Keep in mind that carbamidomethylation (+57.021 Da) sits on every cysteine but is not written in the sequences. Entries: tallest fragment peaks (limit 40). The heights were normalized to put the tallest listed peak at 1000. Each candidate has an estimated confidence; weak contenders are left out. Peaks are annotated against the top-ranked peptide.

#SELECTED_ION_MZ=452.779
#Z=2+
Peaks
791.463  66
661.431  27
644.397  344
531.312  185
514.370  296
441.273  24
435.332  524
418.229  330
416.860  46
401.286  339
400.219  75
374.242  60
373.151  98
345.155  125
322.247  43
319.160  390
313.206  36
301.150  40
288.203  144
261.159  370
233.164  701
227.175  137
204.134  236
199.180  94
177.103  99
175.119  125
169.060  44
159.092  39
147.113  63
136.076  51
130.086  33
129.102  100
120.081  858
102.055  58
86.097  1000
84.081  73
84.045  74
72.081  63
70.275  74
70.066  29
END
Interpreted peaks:
m/z 147.113: y1
m/z 204.134: y2
m/z 319.160: y3
m/z 418.229: y4
m/z 531.312: y5
m/z 644.397: y6
m/z 791.463: y7
m/z 261.159: b2
m/z 374.242: b3
m/z 129.102: y1-18
m/z 130.086: y1-17
m/z 301.150: y3-18
m/z 400.219: y4-18
m/z 233.164: a2
m/z 199.180: internal LI-28
m/z 227.175: internal LI
m/z 441.273: internal LIVN[+0.9840]
m/z 72.081: Imm-V
m/z 84.081: Imm-K-17
m/z 86.097: Imm-L/I
m/z 120.081: Imm-F
Peptide call: LFLIVN[+0.9840]GK (very high, 99%)
Molecular formula: C44H73N9O11
Order not shown by the fragments: none

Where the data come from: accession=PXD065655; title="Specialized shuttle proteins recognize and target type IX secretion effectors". In terms of species, the sample is from Flavobacterium johnsoniae. Experimental condition: strain: CJ1827 (streptomycin-resistant derivative of ATCC 17061); material: cell lysate; medium: Casitone Yeast Extract (CYE); extract: anti-GFP co-immunoprecipitation after DSSO cross-linking. Protease for the digest: trypsin. MS used: Q Exactive Plus. Where isotope peaks gave a fragment's charge, it was converted to its singly charged m/z.